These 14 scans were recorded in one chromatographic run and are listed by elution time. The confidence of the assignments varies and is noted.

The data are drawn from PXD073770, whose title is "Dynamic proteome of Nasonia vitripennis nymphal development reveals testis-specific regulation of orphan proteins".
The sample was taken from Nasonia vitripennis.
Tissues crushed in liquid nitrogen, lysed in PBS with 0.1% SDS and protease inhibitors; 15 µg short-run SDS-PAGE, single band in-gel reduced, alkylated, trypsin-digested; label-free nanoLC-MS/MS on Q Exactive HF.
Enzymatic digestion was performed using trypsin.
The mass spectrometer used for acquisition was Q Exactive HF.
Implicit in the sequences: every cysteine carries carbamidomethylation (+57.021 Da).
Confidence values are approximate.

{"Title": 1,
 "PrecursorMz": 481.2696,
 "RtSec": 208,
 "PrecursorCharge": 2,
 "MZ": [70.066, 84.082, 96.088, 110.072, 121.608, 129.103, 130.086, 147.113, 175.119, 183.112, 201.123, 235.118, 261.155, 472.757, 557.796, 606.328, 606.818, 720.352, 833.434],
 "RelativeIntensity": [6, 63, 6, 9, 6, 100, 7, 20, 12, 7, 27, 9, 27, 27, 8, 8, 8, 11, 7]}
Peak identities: [(147.113, "y1"), (261.155, "y2"), (720.352, "y6"), (833.434, "y7"), (129.103, "y1-H2O"), (130.086, "y1-NH3"), (472.757, "prec-NH3++"), (84.082, "immonium K-NH3")]
Assignment: KIKDTDNK - good

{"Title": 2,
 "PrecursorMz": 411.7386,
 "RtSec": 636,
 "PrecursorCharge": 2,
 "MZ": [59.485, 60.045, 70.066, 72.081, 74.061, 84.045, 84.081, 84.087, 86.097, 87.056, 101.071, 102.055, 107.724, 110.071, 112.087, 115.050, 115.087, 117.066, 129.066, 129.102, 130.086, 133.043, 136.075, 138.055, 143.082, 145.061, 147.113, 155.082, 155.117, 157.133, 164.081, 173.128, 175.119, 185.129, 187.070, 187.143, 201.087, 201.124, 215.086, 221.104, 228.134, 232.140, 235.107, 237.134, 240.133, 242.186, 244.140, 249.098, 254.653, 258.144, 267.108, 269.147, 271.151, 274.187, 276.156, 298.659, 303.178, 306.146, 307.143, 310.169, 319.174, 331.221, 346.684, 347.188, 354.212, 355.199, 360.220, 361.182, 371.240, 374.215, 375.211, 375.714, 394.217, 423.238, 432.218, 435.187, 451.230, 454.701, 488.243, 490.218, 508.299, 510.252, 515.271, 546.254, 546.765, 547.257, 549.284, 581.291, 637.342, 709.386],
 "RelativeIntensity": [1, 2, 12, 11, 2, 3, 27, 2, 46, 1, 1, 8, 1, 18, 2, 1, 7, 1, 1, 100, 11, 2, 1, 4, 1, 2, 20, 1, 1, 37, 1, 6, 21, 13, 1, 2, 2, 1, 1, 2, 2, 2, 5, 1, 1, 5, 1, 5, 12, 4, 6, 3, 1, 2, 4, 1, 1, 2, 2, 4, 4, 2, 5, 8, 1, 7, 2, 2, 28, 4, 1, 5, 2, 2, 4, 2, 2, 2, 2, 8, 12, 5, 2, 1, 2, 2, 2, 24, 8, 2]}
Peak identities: [(175.119, "y1"), (274.187, "y2"), (371.240, "y3"), (508.299, "y4"), (254.653, "y4++"), (637.342, "y5"), (319.174, "y5++"), (375.714, "y6++"), (185.129, "b2"), (451.230, "b4"), (354.212, "y3-NH3"), (310.169, "y5-H2O++"), (157.133, "a2"), (423.238, "a4"), (70.066, "immonium P"), (72.081, "immonium V"), (84.045, "immonium E-H2O"), (86.097, "immonium L/I"), (102.055, "immonium E"), (110.071, "immonium H"), (112.087, "immonium R-NH3")]
Assignment: AIEHPVR via the M+1 peak - good

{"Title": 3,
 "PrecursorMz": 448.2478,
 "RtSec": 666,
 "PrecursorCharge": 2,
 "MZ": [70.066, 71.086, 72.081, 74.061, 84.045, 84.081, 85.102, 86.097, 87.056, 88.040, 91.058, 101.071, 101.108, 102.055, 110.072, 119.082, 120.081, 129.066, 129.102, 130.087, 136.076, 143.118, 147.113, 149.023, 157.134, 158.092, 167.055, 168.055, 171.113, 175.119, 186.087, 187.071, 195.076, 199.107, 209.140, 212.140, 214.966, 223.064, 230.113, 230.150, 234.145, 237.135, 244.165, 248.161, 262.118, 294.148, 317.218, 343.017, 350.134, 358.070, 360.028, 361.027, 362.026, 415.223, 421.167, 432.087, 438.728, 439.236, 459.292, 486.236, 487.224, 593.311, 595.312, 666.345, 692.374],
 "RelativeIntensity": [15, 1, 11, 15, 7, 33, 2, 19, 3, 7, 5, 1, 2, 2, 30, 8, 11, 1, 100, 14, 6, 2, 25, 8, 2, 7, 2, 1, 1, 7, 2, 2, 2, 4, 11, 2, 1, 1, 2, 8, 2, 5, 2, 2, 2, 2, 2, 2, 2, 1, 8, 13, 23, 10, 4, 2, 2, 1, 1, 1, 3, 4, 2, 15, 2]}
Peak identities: [(147.113, "y1"), (317.218, "y3"), (595.312, "y5"), (666.345, "y6"), (230.150, "b2"), (129.102, "y1-H2O"), (130.087, "y1-NH3"), (415.223, "y4-NH3"), (212.140, "b2-H2O"), (74.061, "a1"), (350.134, "int. AYD"), (72.081, "immonium V"), (84.081, "immonium K-NH3"), (88.040, "immonium D"), (101.108, "immonium K"), (136.076, "immonium Y")]
Assignment: TKAYDAVK - tentative

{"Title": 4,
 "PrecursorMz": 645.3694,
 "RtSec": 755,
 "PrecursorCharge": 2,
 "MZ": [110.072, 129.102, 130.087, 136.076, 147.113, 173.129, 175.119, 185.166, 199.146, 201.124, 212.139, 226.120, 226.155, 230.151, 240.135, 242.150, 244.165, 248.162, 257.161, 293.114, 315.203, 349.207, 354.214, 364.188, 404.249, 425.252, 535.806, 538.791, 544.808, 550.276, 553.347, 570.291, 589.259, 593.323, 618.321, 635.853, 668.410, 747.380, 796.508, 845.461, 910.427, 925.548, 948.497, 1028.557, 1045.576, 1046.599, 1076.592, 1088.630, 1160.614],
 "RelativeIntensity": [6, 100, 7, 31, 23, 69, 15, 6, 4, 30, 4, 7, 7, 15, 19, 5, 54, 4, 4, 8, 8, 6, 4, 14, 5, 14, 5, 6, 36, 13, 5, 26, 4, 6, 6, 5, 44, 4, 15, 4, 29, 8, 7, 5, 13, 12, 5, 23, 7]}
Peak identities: none made
Assignment: not identified

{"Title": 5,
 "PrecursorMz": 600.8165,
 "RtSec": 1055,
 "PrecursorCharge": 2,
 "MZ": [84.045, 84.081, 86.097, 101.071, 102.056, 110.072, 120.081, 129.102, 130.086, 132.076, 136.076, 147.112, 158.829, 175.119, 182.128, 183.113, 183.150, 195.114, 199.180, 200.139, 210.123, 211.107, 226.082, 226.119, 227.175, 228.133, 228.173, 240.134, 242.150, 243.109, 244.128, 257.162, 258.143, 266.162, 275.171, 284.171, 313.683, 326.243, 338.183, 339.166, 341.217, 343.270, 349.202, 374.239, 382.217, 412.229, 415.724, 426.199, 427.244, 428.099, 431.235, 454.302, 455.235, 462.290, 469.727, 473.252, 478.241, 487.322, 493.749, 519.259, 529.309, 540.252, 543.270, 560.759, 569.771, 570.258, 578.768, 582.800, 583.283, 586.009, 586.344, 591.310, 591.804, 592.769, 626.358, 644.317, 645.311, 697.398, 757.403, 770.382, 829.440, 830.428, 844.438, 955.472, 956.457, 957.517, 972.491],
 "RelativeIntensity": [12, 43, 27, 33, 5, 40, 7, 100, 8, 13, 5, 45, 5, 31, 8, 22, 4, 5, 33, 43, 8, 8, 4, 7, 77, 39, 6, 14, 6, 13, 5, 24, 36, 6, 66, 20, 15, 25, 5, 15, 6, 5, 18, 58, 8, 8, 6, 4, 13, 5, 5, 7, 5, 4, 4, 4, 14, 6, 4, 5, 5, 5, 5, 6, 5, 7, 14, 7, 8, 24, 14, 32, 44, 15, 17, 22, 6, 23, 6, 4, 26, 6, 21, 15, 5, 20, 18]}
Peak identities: none made
Assignment: no peptide assigned

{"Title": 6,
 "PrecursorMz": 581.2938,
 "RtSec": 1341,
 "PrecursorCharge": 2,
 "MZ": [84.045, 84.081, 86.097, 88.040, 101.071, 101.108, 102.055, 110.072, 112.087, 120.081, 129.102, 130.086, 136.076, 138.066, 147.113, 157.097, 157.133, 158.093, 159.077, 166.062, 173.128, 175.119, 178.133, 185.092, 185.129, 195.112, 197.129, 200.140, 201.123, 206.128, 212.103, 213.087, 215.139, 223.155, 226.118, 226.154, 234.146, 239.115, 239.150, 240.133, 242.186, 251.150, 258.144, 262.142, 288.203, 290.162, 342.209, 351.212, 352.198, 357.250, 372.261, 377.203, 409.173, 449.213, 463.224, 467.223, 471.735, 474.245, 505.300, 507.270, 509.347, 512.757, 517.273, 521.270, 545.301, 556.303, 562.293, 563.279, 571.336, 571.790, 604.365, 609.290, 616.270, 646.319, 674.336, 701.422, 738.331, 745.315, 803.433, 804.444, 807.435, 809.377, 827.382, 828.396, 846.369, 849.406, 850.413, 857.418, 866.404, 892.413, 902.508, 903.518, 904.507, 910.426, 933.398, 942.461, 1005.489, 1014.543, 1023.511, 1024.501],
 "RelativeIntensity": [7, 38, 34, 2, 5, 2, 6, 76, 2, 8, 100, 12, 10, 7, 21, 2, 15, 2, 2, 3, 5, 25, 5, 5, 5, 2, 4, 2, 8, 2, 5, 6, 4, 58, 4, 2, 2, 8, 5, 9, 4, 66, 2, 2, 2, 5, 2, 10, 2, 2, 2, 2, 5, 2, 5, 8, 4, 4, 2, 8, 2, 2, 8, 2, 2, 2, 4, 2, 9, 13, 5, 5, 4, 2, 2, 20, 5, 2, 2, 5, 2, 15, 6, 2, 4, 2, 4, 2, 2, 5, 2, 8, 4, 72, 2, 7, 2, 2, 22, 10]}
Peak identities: none made
Assignment: none found
Several fragments fit a peptide of similar m/z: HLTYENVER (2+), giving y1 175.119, b2 251.150, b3 352.198, y4 517.273, y5 646.319, y6 809.377, b7 857.418, y7 910.426, y8 1023.511

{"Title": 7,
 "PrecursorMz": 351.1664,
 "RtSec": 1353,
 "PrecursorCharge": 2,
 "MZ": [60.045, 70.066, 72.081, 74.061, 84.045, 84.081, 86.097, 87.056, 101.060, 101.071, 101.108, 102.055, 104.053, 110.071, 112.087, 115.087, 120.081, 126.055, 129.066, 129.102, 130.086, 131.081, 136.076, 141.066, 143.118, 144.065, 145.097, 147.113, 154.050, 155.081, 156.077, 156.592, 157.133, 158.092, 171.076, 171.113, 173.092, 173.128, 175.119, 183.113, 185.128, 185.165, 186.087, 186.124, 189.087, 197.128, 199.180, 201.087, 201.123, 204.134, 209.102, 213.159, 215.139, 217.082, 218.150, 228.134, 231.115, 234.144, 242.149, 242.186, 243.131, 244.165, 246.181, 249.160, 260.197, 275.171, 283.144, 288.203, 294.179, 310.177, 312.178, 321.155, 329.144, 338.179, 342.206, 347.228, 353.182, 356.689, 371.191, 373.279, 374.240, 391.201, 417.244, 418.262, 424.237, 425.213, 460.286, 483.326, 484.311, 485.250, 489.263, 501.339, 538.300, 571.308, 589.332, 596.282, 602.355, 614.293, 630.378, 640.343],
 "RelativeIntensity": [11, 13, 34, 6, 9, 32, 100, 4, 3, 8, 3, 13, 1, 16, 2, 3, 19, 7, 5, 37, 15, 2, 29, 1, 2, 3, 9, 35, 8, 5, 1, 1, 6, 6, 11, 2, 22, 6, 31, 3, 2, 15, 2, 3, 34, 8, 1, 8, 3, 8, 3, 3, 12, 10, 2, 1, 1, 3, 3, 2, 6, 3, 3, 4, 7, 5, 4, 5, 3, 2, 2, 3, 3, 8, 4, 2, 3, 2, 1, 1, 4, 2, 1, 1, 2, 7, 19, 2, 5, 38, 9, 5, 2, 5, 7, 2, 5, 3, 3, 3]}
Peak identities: none made
Assignment: no confident match

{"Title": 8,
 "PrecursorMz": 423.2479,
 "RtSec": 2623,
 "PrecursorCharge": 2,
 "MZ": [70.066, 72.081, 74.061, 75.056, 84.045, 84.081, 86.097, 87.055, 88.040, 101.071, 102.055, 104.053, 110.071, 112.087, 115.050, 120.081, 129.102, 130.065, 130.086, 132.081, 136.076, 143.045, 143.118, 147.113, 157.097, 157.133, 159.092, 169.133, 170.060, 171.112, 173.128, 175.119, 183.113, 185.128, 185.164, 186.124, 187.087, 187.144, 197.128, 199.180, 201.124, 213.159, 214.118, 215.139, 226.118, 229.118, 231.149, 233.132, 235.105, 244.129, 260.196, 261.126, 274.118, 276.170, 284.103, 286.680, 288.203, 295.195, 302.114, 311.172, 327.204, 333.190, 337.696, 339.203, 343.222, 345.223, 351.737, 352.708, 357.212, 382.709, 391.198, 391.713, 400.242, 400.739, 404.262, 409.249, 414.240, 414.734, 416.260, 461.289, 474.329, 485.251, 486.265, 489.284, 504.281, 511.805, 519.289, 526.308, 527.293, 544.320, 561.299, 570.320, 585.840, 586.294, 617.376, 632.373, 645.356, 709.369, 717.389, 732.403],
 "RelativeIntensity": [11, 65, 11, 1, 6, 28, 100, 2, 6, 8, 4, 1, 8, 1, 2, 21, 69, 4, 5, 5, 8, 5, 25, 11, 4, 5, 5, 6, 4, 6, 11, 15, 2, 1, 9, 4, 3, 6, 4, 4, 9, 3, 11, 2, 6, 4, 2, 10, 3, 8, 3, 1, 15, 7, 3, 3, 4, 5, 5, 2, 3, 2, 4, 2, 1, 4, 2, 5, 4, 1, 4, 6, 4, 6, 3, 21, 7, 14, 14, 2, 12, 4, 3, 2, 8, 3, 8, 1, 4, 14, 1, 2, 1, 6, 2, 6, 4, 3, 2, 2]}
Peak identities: none made
Assignment: no reliable match

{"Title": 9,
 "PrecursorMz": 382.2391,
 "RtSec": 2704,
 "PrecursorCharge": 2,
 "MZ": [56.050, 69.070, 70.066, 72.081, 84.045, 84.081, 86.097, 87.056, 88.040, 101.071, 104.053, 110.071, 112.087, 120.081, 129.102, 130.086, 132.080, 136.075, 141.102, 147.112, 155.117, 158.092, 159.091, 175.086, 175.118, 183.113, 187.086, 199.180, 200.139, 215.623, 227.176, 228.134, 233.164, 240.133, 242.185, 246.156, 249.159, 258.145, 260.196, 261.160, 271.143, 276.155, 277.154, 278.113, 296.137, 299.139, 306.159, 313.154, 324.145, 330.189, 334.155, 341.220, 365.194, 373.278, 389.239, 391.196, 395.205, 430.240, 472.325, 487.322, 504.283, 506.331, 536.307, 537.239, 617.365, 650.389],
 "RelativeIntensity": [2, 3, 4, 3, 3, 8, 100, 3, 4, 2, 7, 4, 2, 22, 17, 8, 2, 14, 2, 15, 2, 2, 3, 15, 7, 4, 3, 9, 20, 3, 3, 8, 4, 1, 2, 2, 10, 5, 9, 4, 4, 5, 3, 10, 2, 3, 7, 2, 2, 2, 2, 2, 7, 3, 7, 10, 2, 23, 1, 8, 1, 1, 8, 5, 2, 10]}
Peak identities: none made
Assignment: no confident match

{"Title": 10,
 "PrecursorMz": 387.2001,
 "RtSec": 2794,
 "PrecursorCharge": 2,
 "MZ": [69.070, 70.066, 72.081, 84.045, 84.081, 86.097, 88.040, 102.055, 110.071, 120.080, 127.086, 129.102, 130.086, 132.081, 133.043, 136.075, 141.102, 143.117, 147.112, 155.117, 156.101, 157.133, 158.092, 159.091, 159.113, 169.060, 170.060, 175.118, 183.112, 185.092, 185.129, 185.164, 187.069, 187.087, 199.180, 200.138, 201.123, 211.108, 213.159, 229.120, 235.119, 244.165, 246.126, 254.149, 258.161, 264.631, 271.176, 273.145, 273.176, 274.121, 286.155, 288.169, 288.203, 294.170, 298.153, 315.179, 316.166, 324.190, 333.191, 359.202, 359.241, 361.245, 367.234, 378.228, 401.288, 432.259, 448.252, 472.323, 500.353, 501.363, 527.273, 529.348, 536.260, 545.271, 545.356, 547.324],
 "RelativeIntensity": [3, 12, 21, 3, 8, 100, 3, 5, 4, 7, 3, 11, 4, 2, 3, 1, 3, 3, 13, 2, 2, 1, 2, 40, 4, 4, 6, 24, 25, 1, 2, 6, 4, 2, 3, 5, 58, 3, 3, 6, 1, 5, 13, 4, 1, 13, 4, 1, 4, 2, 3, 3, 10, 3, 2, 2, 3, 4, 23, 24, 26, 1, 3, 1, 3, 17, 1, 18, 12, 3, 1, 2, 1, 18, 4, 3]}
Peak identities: none made
Assignment: not identified

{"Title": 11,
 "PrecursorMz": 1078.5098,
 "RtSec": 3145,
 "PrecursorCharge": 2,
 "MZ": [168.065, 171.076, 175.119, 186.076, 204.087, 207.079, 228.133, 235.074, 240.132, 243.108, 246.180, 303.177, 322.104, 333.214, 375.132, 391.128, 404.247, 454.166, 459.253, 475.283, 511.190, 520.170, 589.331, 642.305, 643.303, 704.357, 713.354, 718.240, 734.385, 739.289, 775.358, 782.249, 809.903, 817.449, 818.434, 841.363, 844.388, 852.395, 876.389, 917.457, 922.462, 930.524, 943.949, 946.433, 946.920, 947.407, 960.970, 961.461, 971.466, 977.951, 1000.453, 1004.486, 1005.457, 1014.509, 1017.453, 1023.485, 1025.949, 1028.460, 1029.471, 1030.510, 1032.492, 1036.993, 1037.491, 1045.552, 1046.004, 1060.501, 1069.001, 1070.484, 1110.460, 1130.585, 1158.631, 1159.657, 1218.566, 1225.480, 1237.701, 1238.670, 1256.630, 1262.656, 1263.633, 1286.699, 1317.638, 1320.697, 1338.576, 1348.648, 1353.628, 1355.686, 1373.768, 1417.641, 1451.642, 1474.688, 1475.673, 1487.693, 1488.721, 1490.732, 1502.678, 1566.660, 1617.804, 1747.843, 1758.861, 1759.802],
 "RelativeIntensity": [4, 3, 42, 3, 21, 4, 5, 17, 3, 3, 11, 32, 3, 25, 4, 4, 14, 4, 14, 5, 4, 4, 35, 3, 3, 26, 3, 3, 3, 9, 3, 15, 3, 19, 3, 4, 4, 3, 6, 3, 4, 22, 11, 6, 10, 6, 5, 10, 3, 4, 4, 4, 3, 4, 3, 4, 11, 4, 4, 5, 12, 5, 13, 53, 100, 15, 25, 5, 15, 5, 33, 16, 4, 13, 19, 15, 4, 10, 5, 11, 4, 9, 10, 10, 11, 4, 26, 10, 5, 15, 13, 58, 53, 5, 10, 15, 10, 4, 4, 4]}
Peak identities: none made
Assignment: no confident match

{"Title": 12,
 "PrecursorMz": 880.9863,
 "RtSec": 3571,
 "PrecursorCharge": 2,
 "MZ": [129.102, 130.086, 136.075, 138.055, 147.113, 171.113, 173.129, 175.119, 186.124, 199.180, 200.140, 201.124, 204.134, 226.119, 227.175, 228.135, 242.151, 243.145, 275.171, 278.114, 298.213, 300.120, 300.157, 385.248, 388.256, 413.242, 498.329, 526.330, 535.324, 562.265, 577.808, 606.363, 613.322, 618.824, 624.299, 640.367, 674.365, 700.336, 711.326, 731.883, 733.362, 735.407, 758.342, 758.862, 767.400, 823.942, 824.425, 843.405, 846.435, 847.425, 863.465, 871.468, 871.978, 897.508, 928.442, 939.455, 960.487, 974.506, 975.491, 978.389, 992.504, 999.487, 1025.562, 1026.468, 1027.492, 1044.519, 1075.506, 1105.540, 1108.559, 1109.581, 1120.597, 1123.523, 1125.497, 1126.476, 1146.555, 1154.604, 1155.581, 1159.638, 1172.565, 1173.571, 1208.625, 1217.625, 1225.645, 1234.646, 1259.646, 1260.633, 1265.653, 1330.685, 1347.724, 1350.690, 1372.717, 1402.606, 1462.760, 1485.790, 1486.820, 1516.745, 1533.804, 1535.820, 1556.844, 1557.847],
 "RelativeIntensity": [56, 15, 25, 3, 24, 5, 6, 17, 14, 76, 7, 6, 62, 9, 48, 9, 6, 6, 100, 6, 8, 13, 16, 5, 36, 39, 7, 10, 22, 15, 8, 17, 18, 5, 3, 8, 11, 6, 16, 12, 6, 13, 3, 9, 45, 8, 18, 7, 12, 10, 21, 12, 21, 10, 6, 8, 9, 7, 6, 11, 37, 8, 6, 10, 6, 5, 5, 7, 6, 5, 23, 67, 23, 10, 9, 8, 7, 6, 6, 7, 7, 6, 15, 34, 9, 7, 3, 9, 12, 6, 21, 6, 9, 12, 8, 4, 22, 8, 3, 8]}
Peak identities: none made
Assignment: no peptide assigned
Several fragments fit a peptide of similar m/z: LIADLNKEQEAFIAGK (2+), giving y1 147.113, y2 204.134, b2 227.175, y3 275.171, b3 298.213, y4 388.256, b4 413.242, y5 535.324, y6 606.363, b6 640.367, y7 735.407, y8 863.465, b8 897.508, y9 992.504, b9 1025.562, y10 1120.597, b10 1154.604, b11 1225.645, y11 1234.646, y12 1347.724, b12 1372.717, y13 1462.760, b13 1485.790

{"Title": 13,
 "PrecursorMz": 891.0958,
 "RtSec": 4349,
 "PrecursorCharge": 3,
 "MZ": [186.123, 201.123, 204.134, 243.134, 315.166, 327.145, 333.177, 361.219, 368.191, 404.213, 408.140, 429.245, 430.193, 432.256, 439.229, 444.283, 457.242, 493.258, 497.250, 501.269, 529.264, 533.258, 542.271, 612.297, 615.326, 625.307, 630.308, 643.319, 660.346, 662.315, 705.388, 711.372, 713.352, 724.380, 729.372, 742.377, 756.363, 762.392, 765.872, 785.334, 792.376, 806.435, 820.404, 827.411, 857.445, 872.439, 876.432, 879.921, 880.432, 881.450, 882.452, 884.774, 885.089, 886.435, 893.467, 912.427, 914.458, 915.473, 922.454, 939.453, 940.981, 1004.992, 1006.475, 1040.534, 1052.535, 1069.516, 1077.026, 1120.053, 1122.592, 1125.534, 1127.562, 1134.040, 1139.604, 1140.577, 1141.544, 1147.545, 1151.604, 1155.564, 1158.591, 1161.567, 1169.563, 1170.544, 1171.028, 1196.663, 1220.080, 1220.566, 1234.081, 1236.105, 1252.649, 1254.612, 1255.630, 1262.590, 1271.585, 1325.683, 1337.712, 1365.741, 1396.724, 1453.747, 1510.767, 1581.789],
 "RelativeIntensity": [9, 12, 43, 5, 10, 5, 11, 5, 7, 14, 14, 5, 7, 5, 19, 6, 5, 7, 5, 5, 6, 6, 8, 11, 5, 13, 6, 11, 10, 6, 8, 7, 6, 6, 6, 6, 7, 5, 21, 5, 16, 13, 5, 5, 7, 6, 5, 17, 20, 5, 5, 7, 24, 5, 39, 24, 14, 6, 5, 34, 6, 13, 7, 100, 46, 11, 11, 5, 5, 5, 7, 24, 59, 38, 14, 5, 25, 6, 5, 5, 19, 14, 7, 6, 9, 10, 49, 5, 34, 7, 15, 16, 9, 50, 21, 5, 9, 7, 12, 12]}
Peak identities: none made
Assignment: none found
Several fragments fit a peptide of similar m/z: FRNLEHDLDNIREQVEEEAEGK (3+), giving y2 204.134, y3 333.177, y4 404.213, y5 533.258, b5 660.346, b7 912.427

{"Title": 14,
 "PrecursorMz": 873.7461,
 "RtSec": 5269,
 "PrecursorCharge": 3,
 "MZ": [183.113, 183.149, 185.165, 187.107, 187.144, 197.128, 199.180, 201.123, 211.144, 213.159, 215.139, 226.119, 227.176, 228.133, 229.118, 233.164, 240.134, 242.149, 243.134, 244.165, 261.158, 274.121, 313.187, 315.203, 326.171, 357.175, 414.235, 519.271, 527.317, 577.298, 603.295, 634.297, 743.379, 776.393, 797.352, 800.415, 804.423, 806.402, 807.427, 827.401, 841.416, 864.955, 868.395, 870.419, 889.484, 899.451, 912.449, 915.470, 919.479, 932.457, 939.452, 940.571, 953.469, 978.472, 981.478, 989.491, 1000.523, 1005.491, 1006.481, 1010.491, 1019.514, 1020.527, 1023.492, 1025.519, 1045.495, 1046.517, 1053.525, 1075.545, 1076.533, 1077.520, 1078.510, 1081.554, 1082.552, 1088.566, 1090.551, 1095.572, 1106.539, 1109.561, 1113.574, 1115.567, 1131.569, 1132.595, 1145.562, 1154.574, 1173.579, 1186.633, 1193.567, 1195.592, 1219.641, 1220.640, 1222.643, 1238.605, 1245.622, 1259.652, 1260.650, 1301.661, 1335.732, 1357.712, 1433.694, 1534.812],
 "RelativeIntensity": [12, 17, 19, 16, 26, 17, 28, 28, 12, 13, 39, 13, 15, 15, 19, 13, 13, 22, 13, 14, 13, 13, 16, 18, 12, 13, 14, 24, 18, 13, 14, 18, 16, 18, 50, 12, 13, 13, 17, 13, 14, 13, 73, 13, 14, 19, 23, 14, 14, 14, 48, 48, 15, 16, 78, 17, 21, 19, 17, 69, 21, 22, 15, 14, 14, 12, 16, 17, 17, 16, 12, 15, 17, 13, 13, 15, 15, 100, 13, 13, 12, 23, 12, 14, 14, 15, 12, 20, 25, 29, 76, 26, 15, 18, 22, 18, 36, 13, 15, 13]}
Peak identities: [(519.271, "y4"), (634.297, "y5"), (797.352, "y6"), (868.395, "y7"), (981.478, "y8"), (1238.605, "y11"), (603.295, "b6"), (1023.492, "b9"), (1077.520, "y9-NH3")]
Assignment: GFNGQVCFIGDSVGSILAYDALCR - good